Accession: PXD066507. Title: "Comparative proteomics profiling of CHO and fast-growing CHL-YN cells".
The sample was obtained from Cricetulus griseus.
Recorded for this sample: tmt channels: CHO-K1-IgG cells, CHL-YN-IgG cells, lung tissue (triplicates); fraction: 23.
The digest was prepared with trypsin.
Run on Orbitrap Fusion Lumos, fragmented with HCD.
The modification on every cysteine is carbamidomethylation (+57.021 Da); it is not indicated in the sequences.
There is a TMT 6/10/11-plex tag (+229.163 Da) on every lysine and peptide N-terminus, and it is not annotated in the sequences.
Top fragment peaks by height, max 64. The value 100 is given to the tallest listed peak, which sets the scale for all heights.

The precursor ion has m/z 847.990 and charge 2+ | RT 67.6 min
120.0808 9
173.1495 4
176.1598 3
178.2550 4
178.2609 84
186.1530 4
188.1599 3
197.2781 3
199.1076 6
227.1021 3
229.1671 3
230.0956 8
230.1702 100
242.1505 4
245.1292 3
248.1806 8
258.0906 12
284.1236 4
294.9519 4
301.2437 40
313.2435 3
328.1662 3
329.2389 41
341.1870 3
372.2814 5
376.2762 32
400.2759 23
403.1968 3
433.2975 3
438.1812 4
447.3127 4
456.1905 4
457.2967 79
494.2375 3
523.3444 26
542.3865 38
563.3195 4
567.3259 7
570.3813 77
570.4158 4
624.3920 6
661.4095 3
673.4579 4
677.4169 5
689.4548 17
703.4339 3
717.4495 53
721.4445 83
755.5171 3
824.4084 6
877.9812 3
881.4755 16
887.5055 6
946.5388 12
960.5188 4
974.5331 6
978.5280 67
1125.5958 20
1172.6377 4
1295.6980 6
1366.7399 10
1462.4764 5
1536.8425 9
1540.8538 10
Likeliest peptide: VAGIFPCPTFK
Estimated probability: 99%
Modifications: only the fixed ones | Chemical formula: C75[13C]8H129N15[15N]2O18S | Calculated monoisotopic mass: 1693.9631 Da | Share of listed intensity explained: 79% | Cleavages seen: 10 of 10 | Neutral mass: 1693.965 Da | Stretches of unproven order: none
Labelled peaks: 376.2762 -> y1; 523.3444 -> y2; 624.3920 -> y3; 721.4445 -> y4; 881.4755 -> y5; 978.5280 -> y6; 1125.5958 -> y7; 1295.6980 -> y9; 1366.7399 -> y10; 329.2389 -> b1; 400.2759 -> b2; 457.2967 -> b3; 570.3813 -> b4; 717.4495 -> b5; 974.5331 -> b7; 1172.6377 -> b9; 703.4339 -> y4-18; 960.5188 -> y6-18; 301.2437 -> a1; 372.2814 -> a2; 542.3865 -> a4; 689.4548 -> a5; 946.5388 -> a7; 199.1076 -> internal PT; 230.0956 -> internal PC-28; 242.1505 -> internal AGI; 245.1292 -> internal FP; 258.0906 -> internal PC; 456.1905 -> internal PCPT; 120.0808 -> imm. F; 230.1702 -> whole tag